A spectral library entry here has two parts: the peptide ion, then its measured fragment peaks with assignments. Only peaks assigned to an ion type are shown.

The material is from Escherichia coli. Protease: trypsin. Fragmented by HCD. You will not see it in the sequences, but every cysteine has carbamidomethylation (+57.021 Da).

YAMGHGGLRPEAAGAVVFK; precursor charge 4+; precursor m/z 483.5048
[167.093,10] int. GH-CO
[195.088,12] int. GH
[207.113,66] a2
[235.107,19] b2
[276.171,11] y2-H2O
[294.181,70] y2
[326.127,8] int. MGH
[393.250,21] y3
[397.167,9] int. AMGH
[492.318,6] y4
[503.616,56] y15^3
[522.623,51] y16^3
[589.982,100] y18^3
[657.884,11] y13^2
[684.826,14] b14^2
[686.392,74] y14^2
[720.346,28] b15^2
[754.920,12] y15^2
[769.880,9] b16^2
[783.432,38] y16^2
Posterior probability: 99%